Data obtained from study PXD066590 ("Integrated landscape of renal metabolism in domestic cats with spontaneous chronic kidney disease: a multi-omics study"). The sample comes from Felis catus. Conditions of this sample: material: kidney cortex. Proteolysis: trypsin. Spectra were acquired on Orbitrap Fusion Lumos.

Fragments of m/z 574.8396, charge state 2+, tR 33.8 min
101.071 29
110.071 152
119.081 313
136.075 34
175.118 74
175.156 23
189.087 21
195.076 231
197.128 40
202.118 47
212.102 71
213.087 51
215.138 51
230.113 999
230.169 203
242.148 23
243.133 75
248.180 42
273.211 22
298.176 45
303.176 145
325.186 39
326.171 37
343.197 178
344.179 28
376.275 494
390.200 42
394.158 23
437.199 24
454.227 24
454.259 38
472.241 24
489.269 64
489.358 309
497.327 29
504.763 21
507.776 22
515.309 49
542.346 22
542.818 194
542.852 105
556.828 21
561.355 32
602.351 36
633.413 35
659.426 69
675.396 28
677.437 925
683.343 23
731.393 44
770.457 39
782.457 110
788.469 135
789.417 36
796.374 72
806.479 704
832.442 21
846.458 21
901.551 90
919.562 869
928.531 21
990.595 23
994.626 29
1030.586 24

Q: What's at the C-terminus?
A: K, lysine.

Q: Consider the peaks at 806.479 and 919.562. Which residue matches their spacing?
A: Measured gap 113.083 versus residue mass 113.084: a match to leucine or isoleucine (L/I).

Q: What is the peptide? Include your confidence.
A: TQLETSLK[+229.1629]
Confidence in the match: firm, 99%
Other contenders: none close

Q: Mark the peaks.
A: y1 (376.28); y2 (489.36); y4 (677.44); y5 (806.48); y6 (919.56); b2 (230.11); b3 (343.20); b4 (472.24); y4-H2O (659.43); y5-H2O (788.47); y6-H2O (901.55); y7-NH3 (1030.59); y7-H2O^2 (515.31); b2-H2O (212.10); b2-NH3 (213.09); b3-H2O (325.19); b3-NH3 (326.17); b4-H2O (454.23); a2 (202.12); internal-TS (189.09); internal-LE-CO (215.14); internal-QL (242.15); internal-LE (243.13); internal-LET (344.18); Q immonium (101.07); whole tag (230.17)

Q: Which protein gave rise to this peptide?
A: NADP-dependent oxidoreductase domain-containing protein (A0ABI7ZPU9), residues 95 to 102.

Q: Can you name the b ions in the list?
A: b2, b3 and b4.

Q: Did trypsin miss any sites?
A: No site was missed.

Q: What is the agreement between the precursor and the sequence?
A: Using the theoretical m/z of 574.8398, one obtains an error of -0.4 ppm.